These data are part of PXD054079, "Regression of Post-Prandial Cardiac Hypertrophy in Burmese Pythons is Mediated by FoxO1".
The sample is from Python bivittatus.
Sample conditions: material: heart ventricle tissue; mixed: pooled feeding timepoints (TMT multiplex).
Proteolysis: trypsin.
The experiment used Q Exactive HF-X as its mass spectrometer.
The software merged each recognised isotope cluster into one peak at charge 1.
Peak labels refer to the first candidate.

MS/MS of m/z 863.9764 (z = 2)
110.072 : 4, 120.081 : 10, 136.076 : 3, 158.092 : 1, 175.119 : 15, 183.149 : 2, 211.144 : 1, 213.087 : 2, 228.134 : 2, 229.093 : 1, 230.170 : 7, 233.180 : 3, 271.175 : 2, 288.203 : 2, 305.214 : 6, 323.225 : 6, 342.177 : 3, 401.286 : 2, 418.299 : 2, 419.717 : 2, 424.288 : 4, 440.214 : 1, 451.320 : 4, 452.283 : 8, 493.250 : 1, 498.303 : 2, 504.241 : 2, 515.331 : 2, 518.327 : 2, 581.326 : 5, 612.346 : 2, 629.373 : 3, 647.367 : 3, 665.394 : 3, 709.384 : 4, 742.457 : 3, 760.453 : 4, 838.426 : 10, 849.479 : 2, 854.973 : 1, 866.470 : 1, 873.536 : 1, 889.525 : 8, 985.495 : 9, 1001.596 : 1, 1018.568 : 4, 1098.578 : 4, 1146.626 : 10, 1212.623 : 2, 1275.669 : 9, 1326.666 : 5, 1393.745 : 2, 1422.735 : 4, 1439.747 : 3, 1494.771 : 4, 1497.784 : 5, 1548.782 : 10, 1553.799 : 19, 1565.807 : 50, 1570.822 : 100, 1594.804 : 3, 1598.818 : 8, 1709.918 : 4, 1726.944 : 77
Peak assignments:
175.119  y_1
288.203  y_2
401.286  y_3
515.331  y_4
629.373  y_5
742.457  y_6
889.525  y_7
1018.568  y_8
1146.626  y_9
1275.669  y_10
452.283  b_1
581.326  b_2
709.384  b_3
838.426  b_4
985.495  b_5
1098.578  b_6
1212.623  b_7
1326.666  b_8
1439.747  b_9
158.092  y_1-17
271.175  y_2-17
498.303  y_4-17
612.346  y_5-17
1422.735  b_9-17
424.288  a_1
854.973  p-18^2
1726.944  p
342.177  internal INN
120.081  imm F
305.214  whole tag
Candidate peptides:
1. (tmtpro)-FEQEFINNLIR - confident, 99%
Modified residues: a TMTpro tag on the N-terminus
Bond coverage: 10 of 10
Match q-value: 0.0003
Source protein: Lymphocyte antigen 75 (LY75, A0A9F3W388)
Taxon: Python bivittatus
Observed mass: 1725.938 Da
Order not fixed by the main ion series: none